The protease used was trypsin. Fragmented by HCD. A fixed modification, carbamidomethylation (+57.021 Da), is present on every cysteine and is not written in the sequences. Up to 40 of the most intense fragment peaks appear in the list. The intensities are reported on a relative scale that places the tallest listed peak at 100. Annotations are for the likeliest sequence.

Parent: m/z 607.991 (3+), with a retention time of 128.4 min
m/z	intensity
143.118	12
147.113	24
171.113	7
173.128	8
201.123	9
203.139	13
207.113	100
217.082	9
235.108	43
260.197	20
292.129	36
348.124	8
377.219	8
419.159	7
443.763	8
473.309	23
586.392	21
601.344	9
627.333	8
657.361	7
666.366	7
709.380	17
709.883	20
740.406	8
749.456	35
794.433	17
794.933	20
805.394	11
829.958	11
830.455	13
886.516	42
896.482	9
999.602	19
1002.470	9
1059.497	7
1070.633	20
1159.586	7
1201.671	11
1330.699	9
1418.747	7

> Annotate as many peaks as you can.
143.12 (internal GL-28) | 147.11 (y1) | 171.11 (internal GL) | 173.13 (internal LS-28) | 201.12 (internal LS) | 207.11 (a2) | 217.08 (internal SE) | 235.11 (b2) | 260.20 (y2) | 292.13 (b3) | 348.12 (internal SEM) | 419.16 (internal SEMA) | 443.76 (y8(2+)) | 473.31 (y5) | 586.39 (y6) | 601.34 (y11(2+)) | 709.38 (y13(2+)) | 709.88 (y13(2+) isotope) | 749.46 (y7) | 794.43 (y15(2+)) | 794.93 (y15(2+) isotope) | 829.96 (y16(2+)) | 830.46 (y16(2+) isotope) | 886.52 (y8) | 999.60 (y9) | 1070.63 (y10) | 1201.67 (y11)

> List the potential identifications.
1. YAGLSEMALHYIGGVLK: 0.99

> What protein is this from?
Glutamine synthetase (B9G79_16980, A0A1Z3NCI2, Bdellovibrio bacteriovorus), residues 287 to 303.

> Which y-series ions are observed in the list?
y1, y2, y5, y6, y7, y8, y9, y10, y11, y13, y15 and y16.